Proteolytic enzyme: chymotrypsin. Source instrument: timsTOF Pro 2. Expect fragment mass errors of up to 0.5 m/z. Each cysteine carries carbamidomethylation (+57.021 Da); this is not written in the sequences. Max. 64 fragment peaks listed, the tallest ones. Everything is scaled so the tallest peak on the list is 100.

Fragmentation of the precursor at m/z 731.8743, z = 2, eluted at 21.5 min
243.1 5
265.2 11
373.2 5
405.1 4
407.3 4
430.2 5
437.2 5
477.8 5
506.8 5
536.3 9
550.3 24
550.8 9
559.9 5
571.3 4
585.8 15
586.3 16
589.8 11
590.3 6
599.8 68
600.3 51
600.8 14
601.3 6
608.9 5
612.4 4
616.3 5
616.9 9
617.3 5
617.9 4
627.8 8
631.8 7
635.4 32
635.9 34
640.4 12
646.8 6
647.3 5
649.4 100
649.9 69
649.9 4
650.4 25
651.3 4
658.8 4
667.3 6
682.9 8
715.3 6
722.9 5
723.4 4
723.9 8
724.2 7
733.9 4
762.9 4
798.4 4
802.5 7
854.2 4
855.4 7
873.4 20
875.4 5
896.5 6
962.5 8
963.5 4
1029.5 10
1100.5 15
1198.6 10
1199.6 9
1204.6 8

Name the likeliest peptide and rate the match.
VADSKDKEPEVVF (prob. 99%)

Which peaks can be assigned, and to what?
649.4 -> b(12)++ | 599.8 -> b(11)++ | 550.3 -> b(10)++ | 873.4 -> b(8)+ | 265.2 -> y(2)+ | 1198.6 -> b(11)+ | 1199.6 -> b(11)+ iso1 | 962.5 -> y(8)+ | 855.4 -> b(8)-H2O+ | 646.8 -> y(11)++ | 590.3 -> y(5)+ | 616.3 -> b(6)+ | 722.9 -> precursor-H2O++ | 373.2 -> b(4)+ | 963.5 -> y(8)+ iso1

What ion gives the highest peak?
The peak at m/z 649.4 is b(12)++: the first 12 residues (VADSKDKEPEVV), charge 2+.

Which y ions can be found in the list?
y2, y5, y8 and y11.

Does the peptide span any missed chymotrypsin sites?
No missed cleavages.

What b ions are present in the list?
b4, b6, b8, b10, b11 and b12.